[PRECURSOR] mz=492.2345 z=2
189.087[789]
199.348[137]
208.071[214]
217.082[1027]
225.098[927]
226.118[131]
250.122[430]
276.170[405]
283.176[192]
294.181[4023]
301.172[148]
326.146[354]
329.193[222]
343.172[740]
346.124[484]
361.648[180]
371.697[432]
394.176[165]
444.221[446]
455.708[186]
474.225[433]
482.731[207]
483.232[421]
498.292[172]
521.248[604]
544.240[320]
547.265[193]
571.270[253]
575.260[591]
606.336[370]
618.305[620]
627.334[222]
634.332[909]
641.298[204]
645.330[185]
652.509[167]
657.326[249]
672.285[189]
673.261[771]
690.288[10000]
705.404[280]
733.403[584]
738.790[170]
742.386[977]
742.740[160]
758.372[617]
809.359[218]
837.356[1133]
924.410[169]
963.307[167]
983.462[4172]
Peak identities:
m/z 294.18: y2
m/z 641.30: y5
m/z 343.17: b3
m/z 444.22: b4
m/z 575.26: b5
m/z 690.29: b6
m/z 837.36: b7
m/z 276.17: y2-H2O
m/z 326.15: b3-NH3
m/z 673.26: b6-NH3
m/z 547.27: a5
m/z 809.36: a7
m/z 483.23: prec-H2O++
m/z 983.46: prec
m/z 189.09: int(DT-CO)
m/z 217.08: int(DT)
Possible identities: {"RADTMDFK": 0.99}
Modified residues: none; Molecular formula: C41H66N12O14S; Calculated monoisotopic mass: 982.4542 Da; Precursor mass error: +0.2 ppm; Matched intensity: 68%; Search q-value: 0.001; Source protein: Nucleoporin NUP192 (NUP192, P47054); Protein positions: 296-303; Protein's organism: Saccharomyces cerevisiae; Residues the ladder does not order: R1-D3

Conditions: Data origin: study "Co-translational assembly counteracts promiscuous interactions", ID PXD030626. This one is from Saccharomyces cerevisiae. Experimental condition: material: affinity pull-down eluate. Proteins were digested with trypsin. Which instrument? Orbitrap Fusion Lumos. Processing: isotope clusters collapsed and converted to charge 1; other peaks left as measured.